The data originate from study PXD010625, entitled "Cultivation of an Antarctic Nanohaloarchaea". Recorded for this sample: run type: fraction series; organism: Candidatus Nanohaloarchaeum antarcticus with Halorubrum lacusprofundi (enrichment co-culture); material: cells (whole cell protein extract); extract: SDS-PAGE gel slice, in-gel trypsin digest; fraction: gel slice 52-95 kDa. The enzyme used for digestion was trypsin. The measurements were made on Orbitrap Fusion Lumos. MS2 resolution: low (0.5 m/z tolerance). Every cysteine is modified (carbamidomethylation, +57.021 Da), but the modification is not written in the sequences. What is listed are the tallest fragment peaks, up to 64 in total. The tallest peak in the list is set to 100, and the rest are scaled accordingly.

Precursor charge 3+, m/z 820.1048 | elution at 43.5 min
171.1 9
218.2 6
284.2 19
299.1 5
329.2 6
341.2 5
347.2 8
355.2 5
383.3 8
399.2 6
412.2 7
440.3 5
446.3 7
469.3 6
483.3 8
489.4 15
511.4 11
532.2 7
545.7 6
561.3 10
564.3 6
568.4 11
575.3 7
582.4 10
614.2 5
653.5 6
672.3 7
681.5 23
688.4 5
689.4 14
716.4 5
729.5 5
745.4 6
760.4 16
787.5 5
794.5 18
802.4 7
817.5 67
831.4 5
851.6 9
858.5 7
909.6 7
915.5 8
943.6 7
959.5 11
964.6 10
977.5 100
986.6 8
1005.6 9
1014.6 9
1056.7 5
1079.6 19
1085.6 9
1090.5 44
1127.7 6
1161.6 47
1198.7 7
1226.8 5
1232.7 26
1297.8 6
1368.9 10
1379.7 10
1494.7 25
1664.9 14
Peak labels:
218.2,y2 +AK
347.2,y3 +E
446.3,y4 +V
561.3,y5 +D
689.4,y6 +Q
760.4,y7 +A
817.5,y8 +G
977.5,y9 +C
489.4,y9++
1090.5,y10 +I
545.7,y10++
1161.6,y11 +A
1232.7,y12 +A
1379.7,y13 +F
1494.7,y14 +D
1664.9,y16 +GI
171.1,b2 +AV
284.2,b3 +I
383.3,b4 +V
440.3,b5 +G
511.4,b6 +A
568.4,b7 +G
681.5,b8 +L
341.2,b8++
794.5,b9 +L
851.6,b10 +G
964.6,b11 +I
1226.8,b13 +DF
614.2,b13++
1297.8,b14 +A
1368.9,b15 +A
1056.7,b22++
329.2,y3-H2O
672.3,y6-NH3
959.5,y9-H2O
653.5,a8
483.3,a6 or b11++
Plausible peptides:
* AVIVGAGLLGIDFAAICGAQDVEAK, 99%
Mods: only the fixed ones
Theoretical neutral mass: 2457.2937 Da
Backbone bonds with an ion: 22 of 24